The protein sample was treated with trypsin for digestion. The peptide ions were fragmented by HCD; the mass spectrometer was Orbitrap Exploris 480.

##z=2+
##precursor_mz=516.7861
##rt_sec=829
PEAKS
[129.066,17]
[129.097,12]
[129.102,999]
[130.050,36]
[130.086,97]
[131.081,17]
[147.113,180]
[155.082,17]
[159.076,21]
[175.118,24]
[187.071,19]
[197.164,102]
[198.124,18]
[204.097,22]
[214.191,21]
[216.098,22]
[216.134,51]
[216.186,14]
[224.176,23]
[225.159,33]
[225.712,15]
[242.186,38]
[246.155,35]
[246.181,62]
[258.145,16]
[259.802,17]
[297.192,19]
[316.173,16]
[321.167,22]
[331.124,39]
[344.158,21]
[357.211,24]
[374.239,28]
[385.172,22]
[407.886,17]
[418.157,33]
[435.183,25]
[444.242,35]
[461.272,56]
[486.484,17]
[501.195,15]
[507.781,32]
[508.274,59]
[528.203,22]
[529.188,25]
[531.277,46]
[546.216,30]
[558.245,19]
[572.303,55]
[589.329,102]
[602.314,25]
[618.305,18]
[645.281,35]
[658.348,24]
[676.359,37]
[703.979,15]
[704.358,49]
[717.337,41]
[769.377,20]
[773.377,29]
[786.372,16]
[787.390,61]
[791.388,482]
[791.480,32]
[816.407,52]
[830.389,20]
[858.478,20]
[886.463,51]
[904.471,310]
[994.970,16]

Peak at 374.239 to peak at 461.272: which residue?
The observed gap, 87.033, agrees with the residue mass of serine (S), 87.032.

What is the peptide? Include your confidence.
1. KLSDQSQVK - 99%

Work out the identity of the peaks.
147.113 [y1], 246.181 [y2], 374.239 [y3], 461.272 [y4], 589.329 [y5], 704.358 [y6], 791.388 [y7], 904.471 [y8], 242.186 [b2], 444.242 [b4], 572.303 [b5], 787.390 [b7], 886.463 [b8], 129.102 [y1-H2O], 130.086 [y1-NH3], 357.211 [y3-NH3], 773.377 [y7-H2O], 224.176 [b2-H2O], 225.159 [b2-NH3], 321.167 [b6-H2O^2], 769.377 [b7-H2O], 214.191 [a2], 507.781 [p-H2O^2], 508.274 [p-NH3^2], 216.098 [QS internal], 331.124 [SDQ internal], 344.158 [QSQ internal], 418.157 [SDQS internal]

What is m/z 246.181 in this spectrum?
The peak at m/z 246.181 belongs to y2, i.e. the last 2 residues (VK), charge 1+.